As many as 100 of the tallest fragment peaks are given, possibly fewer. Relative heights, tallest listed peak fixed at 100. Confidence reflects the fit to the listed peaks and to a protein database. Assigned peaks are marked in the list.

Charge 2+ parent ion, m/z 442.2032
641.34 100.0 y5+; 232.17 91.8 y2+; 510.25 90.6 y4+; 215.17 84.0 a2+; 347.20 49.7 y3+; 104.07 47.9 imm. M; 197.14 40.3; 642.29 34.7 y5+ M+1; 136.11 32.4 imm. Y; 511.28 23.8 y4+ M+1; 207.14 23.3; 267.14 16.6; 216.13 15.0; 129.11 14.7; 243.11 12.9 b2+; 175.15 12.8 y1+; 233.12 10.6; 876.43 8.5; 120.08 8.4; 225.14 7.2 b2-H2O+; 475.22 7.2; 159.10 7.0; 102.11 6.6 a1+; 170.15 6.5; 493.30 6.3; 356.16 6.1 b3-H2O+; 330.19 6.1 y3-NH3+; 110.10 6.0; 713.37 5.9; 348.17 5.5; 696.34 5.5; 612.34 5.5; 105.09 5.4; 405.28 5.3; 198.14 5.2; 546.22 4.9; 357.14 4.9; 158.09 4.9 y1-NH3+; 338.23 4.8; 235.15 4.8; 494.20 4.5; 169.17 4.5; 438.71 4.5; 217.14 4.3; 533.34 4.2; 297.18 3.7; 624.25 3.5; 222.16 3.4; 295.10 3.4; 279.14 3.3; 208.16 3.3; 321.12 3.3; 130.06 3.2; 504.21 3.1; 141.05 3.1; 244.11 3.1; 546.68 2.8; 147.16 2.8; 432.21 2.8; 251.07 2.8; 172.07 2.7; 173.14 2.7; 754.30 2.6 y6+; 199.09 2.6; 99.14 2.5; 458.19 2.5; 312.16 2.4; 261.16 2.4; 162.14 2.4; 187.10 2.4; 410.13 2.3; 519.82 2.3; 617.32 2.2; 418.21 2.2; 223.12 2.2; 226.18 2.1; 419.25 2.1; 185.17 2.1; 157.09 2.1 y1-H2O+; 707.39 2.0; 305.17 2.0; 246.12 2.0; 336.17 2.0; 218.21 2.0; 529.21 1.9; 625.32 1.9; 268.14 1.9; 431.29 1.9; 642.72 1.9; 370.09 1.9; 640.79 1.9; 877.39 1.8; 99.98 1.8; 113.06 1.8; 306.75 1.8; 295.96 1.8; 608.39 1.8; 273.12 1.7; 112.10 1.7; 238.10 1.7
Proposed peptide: EIMYDGR
Match confidence: near certain
Calculated monoisotopic mass: 882.3906 Da; Error: +1.5 ppm; Cleavages seen: 6 of 6; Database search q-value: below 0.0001; Protein match: DNA-directed RNA polymerase subunit beta (Nmar_0347, A9A459); Location: 964-970; Organism: Nitrosopumilus maritimus; Neutral mass: 882.392 Da; Residues the ladder does not order: none

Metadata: Biological source: Nitrosopumilus maritimus SCM1. Sample details: strain: SCM1; material: whole cells; medium: trace metal clean medium with 1 mM ammonia. Proteolysis was carried out with trypsin. The instrument in this experiment was Orbitrap Fusion. Expect fragment mass errors of up to 0.5 m/z.